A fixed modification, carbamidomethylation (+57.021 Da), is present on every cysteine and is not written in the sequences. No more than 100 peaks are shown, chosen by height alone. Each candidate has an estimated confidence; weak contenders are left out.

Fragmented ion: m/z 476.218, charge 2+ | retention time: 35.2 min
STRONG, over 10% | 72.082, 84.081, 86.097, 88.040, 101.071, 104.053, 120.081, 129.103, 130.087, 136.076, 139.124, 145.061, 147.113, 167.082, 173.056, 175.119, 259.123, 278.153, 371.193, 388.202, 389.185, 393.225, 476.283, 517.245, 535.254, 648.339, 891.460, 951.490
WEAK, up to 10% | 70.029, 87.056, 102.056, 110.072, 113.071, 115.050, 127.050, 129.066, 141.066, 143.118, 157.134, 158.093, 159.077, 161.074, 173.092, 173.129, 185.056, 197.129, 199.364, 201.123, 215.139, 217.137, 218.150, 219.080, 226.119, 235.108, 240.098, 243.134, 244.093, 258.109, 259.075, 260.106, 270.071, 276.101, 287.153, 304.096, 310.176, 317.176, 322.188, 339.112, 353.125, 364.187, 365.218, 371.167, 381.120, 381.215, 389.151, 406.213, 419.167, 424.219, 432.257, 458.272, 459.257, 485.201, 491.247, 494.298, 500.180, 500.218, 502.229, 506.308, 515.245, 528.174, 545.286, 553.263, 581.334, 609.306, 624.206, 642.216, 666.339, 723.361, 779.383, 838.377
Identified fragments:
147.11,y1 +K
278.15,y2 +M
406.21,y3 +Q
535.25,y4 +E
648.34,y5 +I
779.38,y6 +M
173.06,b2 +DG
304.10,b3 +M
129.10,y1-H2O
130.09,y1-NH3
388.20,y3-H2O
389.19,y3-NH3
517.25,y4-H2O
259.12,y4-H2O 2+
88.04,a1
145.06,a2
276.10,a3
215.14,internal-IE-CO
240.10,internal-EQ-H2O
243.13,internal-IE
258.11,internal-EQ
260.11,internal-QM
371.19,internal-IEQ
389.15,internal-EQM
84.08,K-NH3 immonium
86.10,L/I immonium
101.07,Q immonium
102.06,E immonium
104.05,M immonium
Best hit: DGMIEQMK 99%
Calculated mass: 950.4201 Da
Matched intensity: 59%
Protein: Uronate isomerase (uxaC, A0A0B7H3E9)
Neutral mass: 950.421 Da
Stretches of unproven order: D1-G2

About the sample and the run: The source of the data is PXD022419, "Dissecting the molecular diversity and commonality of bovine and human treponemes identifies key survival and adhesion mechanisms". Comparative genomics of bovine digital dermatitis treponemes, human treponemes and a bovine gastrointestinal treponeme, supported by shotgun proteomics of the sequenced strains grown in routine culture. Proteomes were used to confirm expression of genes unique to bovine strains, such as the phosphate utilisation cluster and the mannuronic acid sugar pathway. Conditions of this sample: organism: Treponema phagedenis; material: cell pellet. Proteolysis: trypsin. Tandem mass spectra were obtained on Q Exactive.